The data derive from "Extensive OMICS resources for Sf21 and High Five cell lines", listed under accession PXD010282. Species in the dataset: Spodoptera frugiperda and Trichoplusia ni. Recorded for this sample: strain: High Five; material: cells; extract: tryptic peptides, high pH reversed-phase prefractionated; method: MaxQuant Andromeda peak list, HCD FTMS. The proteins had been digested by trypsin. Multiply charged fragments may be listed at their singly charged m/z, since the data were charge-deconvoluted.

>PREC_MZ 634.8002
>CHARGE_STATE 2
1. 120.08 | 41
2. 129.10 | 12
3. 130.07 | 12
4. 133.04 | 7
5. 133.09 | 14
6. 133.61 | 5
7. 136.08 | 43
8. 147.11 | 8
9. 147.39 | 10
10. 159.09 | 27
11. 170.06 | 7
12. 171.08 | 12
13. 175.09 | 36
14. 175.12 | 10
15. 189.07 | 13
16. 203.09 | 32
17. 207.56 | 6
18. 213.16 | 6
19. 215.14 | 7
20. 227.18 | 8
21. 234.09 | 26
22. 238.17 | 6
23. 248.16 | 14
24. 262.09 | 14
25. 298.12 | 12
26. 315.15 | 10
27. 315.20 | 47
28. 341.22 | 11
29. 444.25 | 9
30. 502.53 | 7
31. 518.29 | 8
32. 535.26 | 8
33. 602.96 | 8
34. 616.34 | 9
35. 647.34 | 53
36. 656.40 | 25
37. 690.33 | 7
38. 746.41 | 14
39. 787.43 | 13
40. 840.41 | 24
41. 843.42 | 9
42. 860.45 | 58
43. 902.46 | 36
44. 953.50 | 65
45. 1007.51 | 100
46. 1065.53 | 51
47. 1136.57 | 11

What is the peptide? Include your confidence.
C[Carbamidomethyl]TFNVEELTR
Reliability: secure, 99%

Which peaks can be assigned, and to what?
y1: 175.12
y4: 518.29
y5: 647.34
y6: 746.41
y7: 860.45
y8: 1007.51
b2: 262.09
y7-NH3: 843.42
a1: 133.04
a2: 234.09
immonium F: 120.08

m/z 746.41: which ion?
m/z 746.41, ion y6, the last 6 residues (VEELTR), charge 1+.

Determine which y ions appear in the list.
y1, y4, y5, y6, y7 and y8.

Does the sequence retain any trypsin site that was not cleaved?
None.

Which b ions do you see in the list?
b2.